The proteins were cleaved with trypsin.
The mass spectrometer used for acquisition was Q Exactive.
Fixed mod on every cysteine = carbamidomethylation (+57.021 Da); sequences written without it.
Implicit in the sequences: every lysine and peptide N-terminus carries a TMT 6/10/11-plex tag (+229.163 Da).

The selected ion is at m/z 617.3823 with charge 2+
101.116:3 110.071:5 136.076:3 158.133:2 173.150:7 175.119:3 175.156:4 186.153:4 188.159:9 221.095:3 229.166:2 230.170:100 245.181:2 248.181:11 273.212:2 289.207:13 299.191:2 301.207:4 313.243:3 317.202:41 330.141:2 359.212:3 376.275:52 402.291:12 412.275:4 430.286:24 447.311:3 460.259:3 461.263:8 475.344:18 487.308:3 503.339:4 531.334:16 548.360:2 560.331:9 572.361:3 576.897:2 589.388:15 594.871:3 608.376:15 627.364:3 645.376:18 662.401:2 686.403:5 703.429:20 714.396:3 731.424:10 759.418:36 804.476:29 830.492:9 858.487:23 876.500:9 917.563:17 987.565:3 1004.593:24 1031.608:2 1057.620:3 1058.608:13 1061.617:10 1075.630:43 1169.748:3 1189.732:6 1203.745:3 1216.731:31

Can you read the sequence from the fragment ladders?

The precursor at m/z 617.3823, charge 2+, has a neutral mass of 1232.750 Da.

Stepping through the y ions from the C-terminus, beginning from water plus a proton (19.018):
y1 376.275: +357.257 = K(+229.16)
y2 475.344: +99.069 = V
y3 589.388: +114.044 = N
y4 703.429: +114.041 = N
y5 804.476: +101.047 = T
y6 917.563: +113.087 = L/I
Gap from the last y ion to MH+: 316.19 = S with the terminal +229.16

From the N-terminus, the b series, with one proton (1.007) as its origin:
b1 317.202: +316.195 = S with the terminal +229.16
b2 430.286: +113.084 = L/I
b3 531.334: +101.048 = T
b4 645.376: +114.042 = N
b5 759.418: +114.042 = N
b6 858.487: +99.069 = V
Difference between MH+ less water and the last b ion: 357.26 = K(+229.16)

Spectrum assigned to SLTNNVK (calc. 1232.749 Da). The steps do not tell L from I, so the letters chosen there are not shown by the ladders.

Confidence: 0.99
Fragment annotation: 376.275 -> y1, 475.344 -> y2, 589.388 -> y3, 703.429 -> y4, 804.476 -> y5, 917.563 -> y6, 317.202 -> b1, 430.286 -> b2, 531.334 -> b3, 645.376 -> b4, 759.418 -> b5, 858.487 -> b6, 572.361 -> y3-NH3, 686.403 -> y4-NH3, 412.275 -> b2-H2O, 627.364 -> b4-H2O, 289.207 -> a1, 402.291 -> a2, 503.339 -> a3, 731.424 -> a5, 830.492 -> a6, 608.376 -> prec-H2O^2, 330.141 -> internal TNN, 230.170 -> cleaved tag